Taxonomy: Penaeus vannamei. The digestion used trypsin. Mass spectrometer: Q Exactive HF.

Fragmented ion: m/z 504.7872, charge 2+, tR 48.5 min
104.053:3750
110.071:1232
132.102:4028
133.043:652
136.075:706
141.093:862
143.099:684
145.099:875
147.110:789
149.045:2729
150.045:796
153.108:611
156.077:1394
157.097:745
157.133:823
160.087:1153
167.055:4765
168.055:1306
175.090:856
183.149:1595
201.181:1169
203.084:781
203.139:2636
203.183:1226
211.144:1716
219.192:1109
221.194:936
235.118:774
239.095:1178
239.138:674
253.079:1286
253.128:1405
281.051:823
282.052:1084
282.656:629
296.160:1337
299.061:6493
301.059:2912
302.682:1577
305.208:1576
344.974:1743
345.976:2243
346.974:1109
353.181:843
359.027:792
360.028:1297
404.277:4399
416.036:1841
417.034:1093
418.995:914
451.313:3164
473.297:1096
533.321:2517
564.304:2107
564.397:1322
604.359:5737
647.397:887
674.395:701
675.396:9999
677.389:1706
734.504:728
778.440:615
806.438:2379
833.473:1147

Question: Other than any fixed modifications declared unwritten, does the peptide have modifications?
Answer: Yes. The peptide carries the following: an iTRAQ 8-plex tag on the N-terminus.

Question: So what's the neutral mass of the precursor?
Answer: Subtract 1.00728 from the m/z and multiply the result by 2: 1007.560 Da.

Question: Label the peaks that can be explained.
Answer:
- M immonium, 104.053
- y1, 132.102
- y2, 203.139
- b1, 404.277
- b2, 533.321
- b3, 604.359
- a4, 647.397
- b4, 675.396
- a5, 778.440
- b5, 806.438

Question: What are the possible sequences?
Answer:
1. (+304.21)-VEAAMAL | firm, 98%

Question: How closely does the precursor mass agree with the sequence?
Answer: Calculation gives m/z 504.7887, hence an error of -2.9 ppm.

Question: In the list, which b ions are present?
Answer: b1, b2, b3, b4 and b5.

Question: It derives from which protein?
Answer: Importin-7 (C7M84_015813, A0A3R7MNI6), residues 453 to 459; it is shared, with other genes numbering 1.

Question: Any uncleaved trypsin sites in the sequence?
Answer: None.